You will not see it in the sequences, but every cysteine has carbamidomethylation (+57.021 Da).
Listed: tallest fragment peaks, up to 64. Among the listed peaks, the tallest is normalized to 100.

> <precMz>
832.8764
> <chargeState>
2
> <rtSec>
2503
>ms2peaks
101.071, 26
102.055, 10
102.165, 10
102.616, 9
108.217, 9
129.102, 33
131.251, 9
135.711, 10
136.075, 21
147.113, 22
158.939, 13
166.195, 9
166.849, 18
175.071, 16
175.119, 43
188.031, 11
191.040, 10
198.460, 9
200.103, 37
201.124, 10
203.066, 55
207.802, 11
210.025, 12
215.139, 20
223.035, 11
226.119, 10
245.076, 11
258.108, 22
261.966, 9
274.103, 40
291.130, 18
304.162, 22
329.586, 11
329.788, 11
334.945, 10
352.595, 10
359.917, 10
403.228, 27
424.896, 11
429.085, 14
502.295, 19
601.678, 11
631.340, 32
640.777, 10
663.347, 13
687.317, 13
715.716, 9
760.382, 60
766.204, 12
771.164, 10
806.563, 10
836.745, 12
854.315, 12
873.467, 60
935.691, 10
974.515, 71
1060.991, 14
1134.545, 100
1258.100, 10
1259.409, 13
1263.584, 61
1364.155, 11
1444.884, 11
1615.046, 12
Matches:
1. SDAQECTLEEVVER, 99%
Mods: only the fixed ones | Protein: Inverted formin-2 (INF2, Q27J81) | Location: 327-340 | Species: Homo sapiens | Precursor neutral mass: 1663.738 Da | Order not fixed by the main ion series: S1-D2
Fragment assignments: 175.119 y1, 304.162 y2, 403.228 y3, 502.295 y4, 631.340 y5, 760.382 y6, 873.467 y7, 974.515 y8, 1134.545 y9, 1263.584 y10, 203.066 b2, 274.103 b3, 687.317 y11-H2O²⁺, 175.071 a2, 200.103 internal AQ, 215.139 internal TL, 258.108 internal QE, 101.071 imm Q, 102.055 imm E

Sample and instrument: Species of origin: Homo sapiens. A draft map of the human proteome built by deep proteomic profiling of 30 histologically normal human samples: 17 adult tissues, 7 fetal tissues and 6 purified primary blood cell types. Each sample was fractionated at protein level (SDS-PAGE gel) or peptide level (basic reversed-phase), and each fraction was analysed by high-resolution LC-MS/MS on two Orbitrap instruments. Recorded for this sample: clinical group: histologically normal; time: adult; material: adrenal gland; extract: basic reversed-phase peptide fractionation; method: basic reversed-phase fractionation, LTQ Orbitrap Velos; fraction: 30. The technique used to fragment the peptides was HCD.